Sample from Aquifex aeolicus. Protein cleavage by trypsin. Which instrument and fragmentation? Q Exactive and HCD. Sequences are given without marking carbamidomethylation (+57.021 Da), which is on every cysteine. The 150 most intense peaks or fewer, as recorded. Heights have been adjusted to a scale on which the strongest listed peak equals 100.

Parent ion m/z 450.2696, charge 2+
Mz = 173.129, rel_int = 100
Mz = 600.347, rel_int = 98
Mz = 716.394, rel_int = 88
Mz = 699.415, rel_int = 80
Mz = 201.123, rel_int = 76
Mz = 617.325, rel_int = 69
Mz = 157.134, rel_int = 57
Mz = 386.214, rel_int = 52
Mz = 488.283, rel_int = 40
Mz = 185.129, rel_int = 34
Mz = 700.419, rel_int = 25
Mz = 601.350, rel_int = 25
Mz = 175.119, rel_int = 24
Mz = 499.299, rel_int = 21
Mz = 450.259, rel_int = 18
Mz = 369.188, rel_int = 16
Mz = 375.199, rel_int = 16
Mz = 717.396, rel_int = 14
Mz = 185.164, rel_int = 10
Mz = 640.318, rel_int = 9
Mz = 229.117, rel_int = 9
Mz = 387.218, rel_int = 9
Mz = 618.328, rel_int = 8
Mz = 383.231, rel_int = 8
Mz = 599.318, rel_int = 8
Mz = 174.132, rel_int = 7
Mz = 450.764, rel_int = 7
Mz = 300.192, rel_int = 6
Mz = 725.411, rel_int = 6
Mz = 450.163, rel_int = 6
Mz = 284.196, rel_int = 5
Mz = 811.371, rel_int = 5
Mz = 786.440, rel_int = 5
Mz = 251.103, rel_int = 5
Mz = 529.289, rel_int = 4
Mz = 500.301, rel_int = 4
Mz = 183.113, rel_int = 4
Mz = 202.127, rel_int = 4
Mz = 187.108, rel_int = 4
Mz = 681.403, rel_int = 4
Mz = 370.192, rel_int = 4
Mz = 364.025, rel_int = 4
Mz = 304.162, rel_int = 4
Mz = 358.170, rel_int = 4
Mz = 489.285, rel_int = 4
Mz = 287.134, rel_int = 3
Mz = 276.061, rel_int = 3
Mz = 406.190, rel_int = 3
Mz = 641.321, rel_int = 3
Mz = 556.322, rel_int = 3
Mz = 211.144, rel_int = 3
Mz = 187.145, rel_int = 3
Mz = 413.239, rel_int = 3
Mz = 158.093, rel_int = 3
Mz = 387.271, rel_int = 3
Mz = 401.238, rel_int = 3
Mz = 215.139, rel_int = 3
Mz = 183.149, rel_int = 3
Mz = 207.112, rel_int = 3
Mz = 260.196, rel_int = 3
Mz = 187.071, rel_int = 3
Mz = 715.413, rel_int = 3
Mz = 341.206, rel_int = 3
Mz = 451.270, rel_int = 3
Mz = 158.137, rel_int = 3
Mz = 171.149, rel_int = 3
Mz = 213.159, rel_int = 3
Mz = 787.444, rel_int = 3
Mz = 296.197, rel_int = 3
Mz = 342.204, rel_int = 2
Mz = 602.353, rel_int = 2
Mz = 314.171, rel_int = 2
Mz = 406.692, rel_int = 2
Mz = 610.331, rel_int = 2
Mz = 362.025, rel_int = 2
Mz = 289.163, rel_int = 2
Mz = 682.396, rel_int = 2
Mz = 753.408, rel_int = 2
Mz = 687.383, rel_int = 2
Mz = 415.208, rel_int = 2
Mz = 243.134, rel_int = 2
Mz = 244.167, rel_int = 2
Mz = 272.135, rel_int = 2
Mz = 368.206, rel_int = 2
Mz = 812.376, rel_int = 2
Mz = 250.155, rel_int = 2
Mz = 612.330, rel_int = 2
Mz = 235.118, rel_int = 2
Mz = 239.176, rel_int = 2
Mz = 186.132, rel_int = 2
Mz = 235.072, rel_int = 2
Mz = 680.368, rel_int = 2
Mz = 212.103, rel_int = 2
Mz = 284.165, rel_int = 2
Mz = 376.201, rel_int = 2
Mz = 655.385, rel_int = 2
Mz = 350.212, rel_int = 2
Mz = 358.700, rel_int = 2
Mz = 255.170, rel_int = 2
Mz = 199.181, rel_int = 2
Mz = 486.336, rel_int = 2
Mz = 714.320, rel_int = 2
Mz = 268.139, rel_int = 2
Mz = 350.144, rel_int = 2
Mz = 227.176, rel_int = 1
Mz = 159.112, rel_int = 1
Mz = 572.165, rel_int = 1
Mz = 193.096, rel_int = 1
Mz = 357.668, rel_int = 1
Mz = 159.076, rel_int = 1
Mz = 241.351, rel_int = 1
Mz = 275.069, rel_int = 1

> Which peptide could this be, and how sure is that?
#1 SLVTIPNR [0.99]

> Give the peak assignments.
| m/z | ion |
|---|---|
| 173.13 | a2 |
| 600.35 | y5 |
| 699.42 | y6 |
| 201.12 | b2 |
| 386.21 | y3 |
| 700.42 | y6 isotope |
| 601.35 | y5 isotope |
| 175.12 | y1 |
| 499.30 | y4 |
| 369.19 | y3-NH3 |
| 185.16 | internal LV-CO |
| 387.22 | y3 isotope |
| 383.23 | b4-H2O |
| 174.13 | a2 isotope |
| 300.19 | b3 |
| 500.30 | y4 isotope |
| 183.11 | b2-H2O |
| 202.13 | b2 isotope |
| 681.40 | y6-H2O |
| 370.19 | y3-NH3 isotope |
| 211.14 | internal IP |
| 187.15 | internal TI-CO |
| 158.09 | y1-NH3 |
| 401.24 | b4 |
| 215.14 | internal TI |
| 183.15 | internal IP-CO |
| 341.21 | y6-H2O++ |
| 213.16 | internal LV |
| 602.35 | y5 2nd isotope |
| 289.16 | y2 |
| 682.40 | y6-NH3 |
| 272.14 | y2-NH3 |
| 368.21 | y3-H2O |
| 250.16 | y4++ |
| 212.10 | internal PN |
| 350.21 | y6++ |
Apparently also in the isolation window: ALVELAER, 2+, precursor 450.76. Ions: b2 185.13, b3 284.20, y2 304.16, y3 375.20, b4 413.24, y4 488.28, y5 617.33, y6 716.39